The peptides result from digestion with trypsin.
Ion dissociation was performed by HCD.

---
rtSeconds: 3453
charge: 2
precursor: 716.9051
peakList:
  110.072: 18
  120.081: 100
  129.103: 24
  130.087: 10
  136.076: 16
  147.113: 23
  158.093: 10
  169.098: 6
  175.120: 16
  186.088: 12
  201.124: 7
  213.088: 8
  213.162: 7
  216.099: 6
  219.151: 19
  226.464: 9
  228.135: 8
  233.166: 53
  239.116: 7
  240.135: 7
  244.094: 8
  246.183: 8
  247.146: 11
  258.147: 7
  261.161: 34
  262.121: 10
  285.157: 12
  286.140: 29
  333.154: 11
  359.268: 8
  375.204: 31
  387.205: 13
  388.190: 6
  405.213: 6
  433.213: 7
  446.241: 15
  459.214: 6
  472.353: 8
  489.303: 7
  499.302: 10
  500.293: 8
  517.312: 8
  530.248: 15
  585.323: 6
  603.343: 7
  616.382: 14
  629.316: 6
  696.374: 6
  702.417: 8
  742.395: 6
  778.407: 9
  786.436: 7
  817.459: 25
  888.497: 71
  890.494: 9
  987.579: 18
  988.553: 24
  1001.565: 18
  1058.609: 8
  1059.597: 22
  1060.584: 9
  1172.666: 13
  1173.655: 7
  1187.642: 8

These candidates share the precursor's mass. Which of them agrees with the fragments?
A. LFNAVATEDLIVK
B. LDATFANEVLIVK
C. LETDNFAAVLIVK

It's A: LFNAVATEDLIVK.

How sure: 0.99
Fragment annotation: 120.081 -> imm. F; 129.103 -> y1-H2O; 130.087 -> y1-NH3; 147.113 -> y1; 158.093 -> int. NA-CO; 186.088 -> int. NA; 213.162 -> int. IV; 233.166 -> a2; 246.183 -> y2; 261.161 -> b2; 262.121 -> int. FN; 285.157 -> int. NAV; 359.268 -> y3; 375.204 -> b3; 446.241 -> b4; 459.214 -> int. TEDL; 472.353 -> y4; 888.497 -> y8; 987.579 -> y9; 1058.609 -> y10; 1172.666 -> y11; 1187.642 -> b11